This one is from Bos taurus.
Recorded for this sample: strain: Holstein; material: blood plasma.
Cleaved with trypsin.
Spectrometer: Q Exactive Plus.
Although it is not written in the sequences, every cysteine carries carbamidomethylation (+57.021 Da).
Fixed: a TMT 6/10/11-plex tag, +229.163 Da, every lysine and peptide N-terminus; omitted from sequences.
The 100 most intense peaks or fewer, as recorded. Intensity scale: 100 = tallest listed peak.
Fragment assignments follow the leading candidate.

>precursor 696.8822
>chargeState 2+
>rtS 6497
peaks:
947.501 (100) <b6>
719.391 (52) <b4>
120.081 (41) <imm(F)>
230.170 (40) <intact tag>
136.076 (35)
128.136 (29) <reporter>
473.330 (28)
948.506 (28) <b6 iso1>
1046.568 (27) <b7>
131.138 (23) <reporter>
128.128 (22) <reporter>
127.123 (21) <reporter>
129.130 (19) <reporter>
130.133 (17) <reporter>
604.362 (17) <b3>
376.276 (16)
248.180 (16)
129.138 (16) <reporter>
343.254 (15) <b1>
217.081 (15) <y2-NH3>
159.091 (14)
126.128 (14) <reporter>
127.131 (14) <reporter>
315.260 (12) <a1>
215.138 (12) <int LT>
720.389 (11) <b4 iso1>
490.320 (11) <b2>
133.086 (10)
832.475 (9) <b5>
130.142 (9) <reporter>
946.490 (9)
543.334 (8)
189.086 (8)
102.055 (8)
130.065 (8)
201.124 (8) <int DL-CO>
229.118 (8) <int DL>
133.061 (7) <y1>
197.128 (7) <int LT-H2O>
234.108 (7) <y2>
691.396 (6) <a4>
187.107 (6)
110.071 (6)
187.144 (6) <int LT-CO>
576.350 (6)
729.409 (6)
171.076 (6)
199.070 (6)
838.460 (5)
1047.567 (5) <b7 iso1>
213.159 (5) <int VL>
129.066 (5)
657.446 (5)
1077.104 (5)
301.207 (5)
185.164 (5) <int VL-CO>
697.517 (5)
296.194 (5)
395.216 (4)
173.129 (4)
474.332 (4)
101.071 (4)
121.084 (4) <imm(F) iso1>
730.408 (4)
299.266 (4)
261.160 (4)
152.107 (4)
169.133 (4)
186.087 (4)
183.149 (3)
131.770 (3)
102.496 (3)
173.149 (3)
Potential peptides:
1. LFNDLDVLTN 0.99
Mods: only the fixed ones; Formula: C60[13C]4H102N13[15N]O20; Cleavages seen: 9 of 9; Precursor neutral mass: 1391.750 Da